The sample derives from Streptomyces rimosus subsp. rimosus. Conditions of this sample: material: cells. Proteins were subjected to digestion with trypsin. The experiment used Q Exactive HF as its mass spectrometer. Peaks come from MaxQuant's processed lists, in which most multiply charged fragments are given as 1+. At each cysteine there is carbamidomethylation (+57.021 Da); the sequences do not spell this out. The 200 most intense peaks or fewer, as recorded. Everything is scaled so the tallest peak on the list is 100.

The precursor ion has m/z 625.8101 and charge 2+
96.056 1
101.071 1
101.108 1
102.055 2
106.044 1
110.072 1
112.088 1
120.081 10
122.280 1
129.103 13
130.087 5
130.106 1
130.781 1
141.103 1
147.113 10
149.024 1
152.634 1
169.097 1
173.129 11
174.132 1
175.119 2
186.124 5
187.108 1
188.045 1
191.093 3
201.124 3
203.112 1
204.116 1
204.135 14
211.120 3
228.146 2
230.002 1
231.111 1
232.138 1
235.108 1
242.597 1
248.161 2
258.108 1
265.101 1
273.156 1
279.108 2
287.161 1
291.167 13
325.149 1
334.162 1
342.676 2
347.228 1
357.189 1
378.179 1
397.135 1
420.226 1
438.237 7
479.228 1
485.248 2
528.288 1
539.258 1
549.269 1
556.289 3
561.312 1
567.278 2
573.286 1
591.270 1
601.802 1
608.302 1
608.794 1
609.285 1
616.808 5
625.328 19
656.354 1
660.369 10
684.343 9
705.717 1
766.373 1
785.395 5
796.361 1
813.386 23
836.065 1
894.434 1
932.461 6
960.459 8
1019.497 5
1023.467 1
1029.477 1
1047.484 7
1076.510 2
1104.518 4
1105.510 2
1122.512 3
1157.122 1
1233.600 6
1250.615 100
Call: AREQAQEFSGK (almost certain, 99%)
PTMs: none; Mass error: +0.4 ppm; Share of listed intensity explained: 78%; Bonds covered: 9 of 10; Organism: Streptomyces rimosus; Observed mass: 1249.606 Da; Order not shown by the fragments: A1-R2
What each peak is:
precursor	1250.615
b7	813.386
y2	204.135
y1-H2O	129.103
y3	291.167
imm. F	120.081
y1	147.113
b6	684.343
b8	960.459
b9	1047.484
y4	438.237
a8	932.461
a9	1019.497
y1-NH3	130.087
a7	785.395
precursor-H2O^2	616.808
y2-H2O	186.124
b10	1104.518
b5	556.289
b2-NH3	211.120
b6^2	342.676
b4	485.248
y5	567.278
b2	228.146
imm. E	102.055
a10	1076.510
imm. K	101.108
a5	528.288
imm. Q	101.071
b7-NH3	796.361
y5-H2O	549.269
a6	656.354
b3	357.189
y7	766.373
y1-H2O M+1	130.106
b9-H2O	1029.477
y3-H2O	273.156
y9	1023.467
imm. R-NH3	112.088
y8	894.434
y2-NH3	187.108
b6-NH3^2	334.162
b5-NH3	539.258
int. EQ	258.108
int. FS	235.108
y4-H2O	420.226